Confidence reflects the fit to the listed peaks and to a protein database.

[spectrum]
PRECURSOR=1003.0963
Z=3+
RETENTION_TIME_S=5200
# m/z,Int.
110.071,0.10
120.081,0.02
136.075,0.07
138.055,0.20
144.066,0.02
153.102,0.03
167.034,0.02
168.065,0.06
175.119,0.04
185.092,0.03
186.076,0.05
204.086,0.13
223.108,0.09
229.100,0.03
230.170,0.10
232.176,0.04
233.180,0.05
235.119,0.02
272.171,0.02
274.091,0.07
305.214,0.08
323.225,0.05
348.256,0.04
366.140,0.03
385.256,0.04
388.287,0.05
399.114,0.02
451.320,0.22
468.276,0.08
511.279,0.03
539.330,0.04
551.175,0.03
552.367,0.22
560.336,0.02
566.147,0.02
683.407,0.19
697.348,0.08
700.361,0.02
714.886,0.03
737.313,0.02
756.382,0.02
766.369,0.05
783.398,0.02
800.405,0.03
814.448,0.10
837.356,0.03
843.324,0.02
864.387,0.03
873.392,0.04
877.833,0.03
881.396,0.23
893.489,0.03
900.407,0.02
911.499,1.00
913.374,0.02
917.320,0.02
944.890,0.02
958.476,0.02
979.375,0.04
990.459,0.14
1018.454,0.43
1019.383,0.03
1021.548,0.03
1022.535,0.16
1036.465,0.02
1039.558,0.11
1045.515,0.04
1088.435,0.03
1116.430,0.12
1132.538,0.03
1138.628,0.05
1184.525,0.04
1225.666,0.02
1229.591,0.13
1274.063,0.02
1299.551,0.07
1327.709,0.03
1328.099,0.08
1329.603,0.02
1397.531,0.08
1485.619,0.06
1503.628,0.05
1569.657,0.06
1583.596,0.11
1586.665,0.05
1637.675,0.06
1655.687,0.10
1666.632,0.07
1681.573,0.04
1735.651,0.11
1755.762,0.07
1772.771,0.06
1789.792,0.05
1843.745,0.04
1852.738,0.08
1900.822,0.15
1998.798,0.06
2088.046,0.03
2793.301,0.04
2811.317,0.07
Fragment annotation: 110.071 = H immonium, 136.075 = Y immonium, 229.100 = internal PM, 235.119 = internal HP, 305.214 = whole tag, 451.320 = y1, 468.276 = b1, 511.279 = y6-18^2+, 552.367 = y2, 566.147 = internal PS[+79.9663]DGE, 683.407 = y3, 697.348 = b4, 766.369 = b5-98, 814.448 = y4, 881.396 = b6-98, 893.489 = y5-18, 911.499 = y5, 979.375 = b6, 1018.454 = b7-98, 1021.548 = y6-18, 1022.535 = y6-17, 1039.558 = y6, 1088.435 = a7, 1116.430 = b7, 1138.628 = y7, 1225.666 = y8, 1397.531 = b10-98, 1583.596 = b12-98, 1681.573 = b12, 1998.798 = b16-98
Proposed peptides:
  [+304.2071]-YGGDS[+79.9663]DHPS[+79.9663]DGETSVQPMMTK[+304.2071] 95%
Mods: a TMTpro tag on the N-terminus, phosphorylation on S5, phosphorylation on S9 and a TMTpro tag on K21 | Chemical formula: C107[13C]14H191N27[15N]4O49P2S2 | Theoretical neutral mass: 3006.2675 Da | Share of listed intensity explained: 52% | Bond coverage: 13 of 20 | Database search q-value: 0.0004 | Measured neutral mass: 3006.267 Da | Stretches of unproven order: G2-D4, S5-D6, P8-E12

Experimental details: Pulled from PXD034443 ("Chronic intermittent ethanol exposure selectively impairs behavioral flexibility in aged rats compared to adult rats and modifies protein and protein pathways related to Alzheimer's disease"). Species of origin: Rattus norvegicus. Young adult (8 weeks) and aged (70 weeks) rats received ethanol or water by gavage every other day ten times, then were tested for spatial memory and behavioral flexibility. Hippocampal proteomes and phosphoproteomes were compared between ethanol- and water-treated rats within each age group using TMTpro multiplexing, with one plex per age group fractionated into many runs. Recorded for this sample: material: hippocampus; time: aged (70 weeks old at start); extract: phosphopeptide enrichment; tmt mix: ethanol gavage and water gavage rats; fraction: 4. The protease here was trypsin. The data come from Q Exactive HF.